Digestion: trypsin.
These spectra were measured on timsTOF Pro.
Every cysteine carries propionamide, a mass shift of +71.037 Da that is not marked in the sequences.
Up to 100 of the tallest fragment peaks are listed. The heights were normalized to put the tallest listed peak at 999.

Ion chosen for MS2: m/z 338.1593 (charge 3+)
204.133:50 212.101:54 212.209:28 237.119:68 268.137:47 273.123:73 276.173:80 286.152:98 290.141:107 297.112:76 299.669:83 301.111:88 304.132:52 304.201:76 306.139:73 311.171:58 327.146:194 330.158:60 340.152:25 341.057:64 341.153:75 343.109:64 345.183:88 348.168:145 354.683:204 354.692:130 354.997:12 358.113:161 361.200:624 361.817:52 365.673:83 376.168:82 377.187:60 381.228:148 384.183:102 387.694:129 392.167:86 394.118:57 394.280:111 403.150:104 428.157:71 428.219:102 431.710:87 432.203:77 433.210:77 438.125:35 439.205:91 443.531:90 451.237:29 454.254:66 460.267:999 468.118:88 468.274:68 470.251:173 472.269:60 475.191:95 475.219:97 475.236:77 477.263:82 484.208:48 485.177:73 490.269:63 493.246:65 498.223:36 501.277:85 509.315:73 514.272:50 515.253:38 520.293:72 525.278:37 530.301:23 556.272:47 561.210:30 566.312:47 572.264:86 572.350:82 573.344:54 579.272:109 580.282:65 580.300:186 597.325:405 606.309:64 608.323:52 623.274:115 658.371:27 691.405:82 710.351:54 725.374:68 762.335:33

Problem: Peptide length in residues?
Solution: 8 residues long.

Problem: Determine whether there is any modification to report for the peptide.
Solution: Modifications to report: none.

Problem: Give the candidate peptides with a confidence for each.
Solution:
* DDGQHVWR (prob. 90%)

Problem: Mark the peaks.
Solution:
m/z 354.683: y5-NH3(2+)
m/z 361.200: y2
m/z 460.267: y3
m/z 580.300: y4-NH3
m/z 597.325: y4
m/z 725.374: y5

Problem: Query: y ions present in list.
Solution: y2, y3, y4 and y5.

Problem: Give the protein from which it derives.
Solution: Diacylglycerol kinase beta (DGKB, Q9Y6T7), residues 241 to 248.

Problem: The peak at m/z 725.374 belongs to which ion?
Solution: Peak m/z 725.374 -> y5: the last 5 residues (QHVWR), charge 1+.

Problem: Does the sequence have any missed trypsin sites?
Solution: The peptide contains none.